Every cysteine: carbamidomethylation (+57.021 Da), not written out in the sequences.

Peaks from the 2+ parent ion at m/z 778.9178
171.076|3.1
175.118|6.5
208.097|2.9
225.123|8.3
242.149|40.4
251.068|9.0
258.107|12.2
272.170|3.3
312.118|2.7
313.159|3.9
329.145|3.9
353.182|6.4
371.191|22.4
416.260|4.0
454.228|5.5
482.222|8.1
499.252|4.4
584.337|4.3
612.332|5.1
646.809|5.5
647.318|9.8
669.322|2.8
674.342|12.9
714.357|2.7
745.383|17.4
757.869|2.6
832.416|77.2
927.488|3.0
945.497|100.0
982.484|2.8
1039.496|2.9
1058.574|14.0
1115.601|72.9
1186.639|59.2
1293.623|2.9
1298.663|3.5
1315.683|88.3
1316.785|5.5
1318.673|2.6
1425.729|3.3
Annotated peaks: {"175.118": "y1+", "225.123": "b2-NH3+", "242.149": "b2+", "258.107": "internal QE", "329.145": "internal QEA", "353.182": "b3-H2O+", "371.191": "b3+", "416.260": "y3+", "482.222": "b5-NH3+", "499.252": "b5+", "584.337": "a6+", "612.332": "b6+", "674.342": "y5+", "745.383": "y6+", "832.416": "y7+", "927.488": "y8-H2O+", "945.497": "y8+", "1058.574": "y9+", "1115.601": "y10+", "1186.639": "y11+", "1298.663": "y12-NH3+", "1315.683": "y12+", "1425.729": "y13-H2O+"}
Candidates, best first:
1) LQEAGILSAEELQR 99%
Modified residues: none; Theoretical neutral mass: 1555.8206 Da; Precursor error: +0.3 ppm; Matched intensity: 89%; Bond coverage: 10 of 13; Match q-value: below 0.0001; Protein match: Plectin (PLEC, Q15149); Residues: 2795-2808; Species: Homo sapiens; Precursor neutral mass: 1555.821 Da

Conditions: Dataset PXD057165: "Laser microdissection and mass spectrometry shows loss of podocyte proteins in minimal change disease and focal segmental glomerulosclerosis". The specimen is from Homo sapiens. Sample conditions: material: kidney glomeruli (laser-microdissected, FFPE biopsy); clinical group: membranous nephropathy. The enzyme used for digestion was trypsin. Spectra from Q Exactive.